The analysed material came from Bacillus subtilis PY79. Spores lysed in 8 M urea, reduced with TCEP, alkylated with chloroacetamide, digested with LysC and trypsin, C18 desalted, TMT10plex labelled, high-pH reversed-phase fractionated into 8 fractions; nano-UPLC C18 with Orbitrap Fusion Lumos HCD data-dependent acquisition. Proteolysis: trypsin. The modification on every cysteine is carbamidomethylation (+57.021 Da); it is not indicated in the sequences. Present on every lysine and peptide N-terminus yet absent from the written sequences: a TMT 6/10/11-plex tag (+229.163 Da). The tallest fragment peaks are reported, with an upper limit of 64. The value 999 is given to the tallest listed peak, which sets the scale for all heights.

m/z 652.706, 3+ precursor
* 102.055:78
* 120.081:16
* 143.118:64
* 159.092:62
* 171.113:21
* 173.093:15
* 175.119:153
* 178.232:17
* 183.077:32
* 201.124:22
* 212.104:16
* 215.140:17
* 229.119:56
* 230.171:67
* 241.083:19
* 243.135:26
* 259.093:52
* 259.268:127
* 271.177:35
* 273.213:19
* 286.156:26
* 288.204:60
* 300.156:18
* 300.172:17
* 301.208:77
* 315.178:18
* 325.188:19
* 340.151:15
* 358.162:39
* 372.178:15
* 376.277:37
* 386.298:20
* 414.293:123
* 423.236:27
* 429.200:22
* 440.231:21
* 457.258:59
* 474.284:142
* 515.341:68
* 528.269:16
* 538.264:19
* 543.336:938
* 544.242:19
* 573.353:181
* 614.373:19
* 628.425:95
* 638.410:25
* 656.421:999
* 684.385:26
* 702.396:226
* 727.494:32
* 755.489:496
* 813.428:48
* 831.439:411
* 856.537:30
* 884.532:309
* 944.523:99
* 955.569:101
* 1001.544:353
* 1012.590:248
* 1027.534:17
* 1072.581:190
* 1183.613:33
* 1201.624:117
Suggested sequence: ALEIVEAGIEEVWIR, very strong, 99%
Mods: only the fixed ones
Chemical formula: C87[13C]4H147N20[15N]O26
Theoretical neutral mass: 1955.0931 Da
Bonds covered: 14 of 14
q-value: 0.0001
Species: Bacillus subtilis
What each peak is: {"102.055": "immonium E", "143.118": "GI-CO internal", "159.092": "immonium W", "171.113": "GI internal", "175.119": "y1", "201.124": "VE-CO internal", "215.140": "LE-CO internal", "229.119": "VE internal", "230.171": "tag ion", "241.083": "EE-H2O internal", "243.135": "LE internal", "259.093": "EE internal", "271.177": "y2-NH3", "273.213": "a1", "286.156": "VW internal", "288.204": "y2", "300.156": "VEA internal", "300.172": "WI internal", "301.208": "b1", "340.151": "EEV-H2O internal", "358.162": "EEV internal", "372.178": "IEE internal", "386.298": "a2", "414.293": "b2", "429.200": "GIEE internal", "457.258": "y3-NH3", "474.284": "y3", "515.341": "a3", "543.336": "b3", "544.242": "EEVW internal", "573.353": "y4", "628.425": "a4", "638.410": "b4-H2O", "656.421": "b4", "684.385": "y5-H2O", "702.396": "y5", "727.494": "a5", "755.489": "b5", "813.428": "y6-H2O", "831.439": "y6", "856.537": "a6", "884.532": "b6", "944.523": "y7", "955.569": "b7", "1001.544": "y8", "1012.590": "b8", "1072.581": "y9", "1183.613": "y10-H2O", "1201.624": "y10"}